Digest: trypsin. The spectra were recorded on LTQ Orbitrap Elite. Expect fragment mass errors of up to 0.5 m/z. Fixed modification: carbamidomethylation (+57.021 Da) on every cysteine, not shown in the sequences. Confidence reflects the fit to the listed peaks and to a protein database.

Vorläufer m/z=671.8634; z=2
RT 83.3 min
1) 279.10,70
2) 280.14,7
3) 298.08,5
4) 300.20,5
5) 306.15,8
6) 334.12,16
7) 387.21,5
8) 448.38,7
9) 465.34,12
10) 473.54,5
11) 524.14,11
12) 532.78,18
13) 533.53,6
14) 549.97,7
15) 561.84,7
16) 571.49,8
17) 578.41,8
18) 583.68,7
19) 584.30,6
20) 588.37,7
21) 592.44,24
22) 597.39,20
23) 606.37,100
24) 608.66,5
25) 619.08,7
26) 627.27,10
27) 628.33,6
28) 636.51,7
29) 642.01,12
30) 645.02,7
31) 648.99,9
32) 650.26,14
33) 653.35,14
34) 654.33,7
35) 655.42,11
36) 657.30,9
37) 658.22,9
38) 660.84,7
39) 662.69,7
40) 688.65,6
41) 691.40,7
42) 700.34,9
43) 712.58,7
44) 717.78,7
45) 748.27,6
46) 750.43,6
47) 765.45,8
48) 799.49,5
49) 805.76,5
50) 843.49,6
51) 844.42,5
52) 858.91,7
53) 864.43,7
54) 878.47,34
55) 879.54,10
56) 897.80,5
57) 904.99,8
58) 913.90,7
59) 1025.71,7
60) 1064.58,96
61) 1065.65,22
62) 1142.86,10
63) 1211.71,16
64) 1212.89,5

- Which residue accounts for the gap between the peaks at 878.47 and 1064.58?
  Spacing 186.11 -> tryptophan (W), residue mass 186.08.

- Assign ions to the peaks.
  279.10 is y2 +FL; 465.34 is y3 +W; 578.41 is y4 +I; 843.49 is y6 +QH; 1142.86 is y9 +ADL; 387.21 is b4; 765.45 is b7 +LQH; 878.47 is b8 +I; 1064.58 is b9 +W; 1211.71 is b10 +F; 606.37 is b10^2; 879.54 is b8 isotope; 1065.65 is b9 isotope; 1212.89 is b10 isotope

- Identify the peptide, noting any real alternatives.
  #1 SLADLQHIWFL (prob. 0.99)